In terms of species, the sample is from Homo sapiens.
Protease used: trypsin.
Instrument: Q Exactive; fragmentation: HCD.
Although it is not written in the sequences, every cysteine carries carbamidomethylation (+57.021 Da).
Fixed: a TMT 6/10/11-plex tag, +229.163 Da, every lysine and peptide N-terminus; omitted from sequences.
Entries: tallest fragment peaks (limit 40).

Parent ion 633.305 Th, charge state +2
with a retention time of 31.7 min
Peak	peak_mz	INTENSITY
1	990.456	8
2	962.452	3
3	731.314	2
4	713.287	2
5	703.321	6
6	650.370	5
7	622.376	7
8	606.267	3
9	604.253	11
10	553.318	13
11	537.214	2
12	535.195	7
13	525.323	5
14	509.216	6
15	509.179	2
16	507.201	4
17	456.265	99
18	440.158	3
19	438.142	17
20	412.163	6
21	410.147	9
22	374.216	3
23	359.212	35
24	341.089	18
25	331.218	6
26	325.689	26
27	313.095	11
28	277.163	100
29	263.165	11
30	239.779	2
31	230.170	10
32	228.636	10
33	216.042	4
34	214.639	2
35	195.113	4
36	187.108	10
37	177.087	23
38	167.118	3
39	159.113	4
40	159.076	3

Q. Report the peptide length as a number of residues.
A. 9 amino acid residues.

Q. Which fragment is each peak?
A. y2-H2O (159.076); y2 (177.087); Y(ph) immonium (216.042); whole tag (230.170); a1 (331.218); b1 (359.212); internal-PPY[Phospho] (438.142); internal-PY[Phospho]V (440.158); b2 (456.265); a3 (525.323); internal-PPPY[Phospho] (535.195); internal-PPY[Phospho]V (537.214); b3 (553.318); a4 (622.376); b4 (650.370); y6 (713.287); internal-PPPPY[Phospho]V (731.314); a6 (962.452); b6 (990.456)

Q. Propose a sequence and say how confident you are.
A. EPPPPY[Phospho]VSA
How sure: 0.99
Competing matches: none close

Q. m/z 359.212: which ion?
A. mz=359.212; ion=b1; description=the first residue (E), charge 1+

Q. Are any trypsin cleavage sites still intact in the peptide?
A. None were missed.

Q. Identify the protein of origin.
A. Lysosomal-associated transmembrane protein 4B (LAPTM4B, Q86VI4), residues 309 to 317.

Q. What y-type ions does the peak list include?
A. y2 and y6.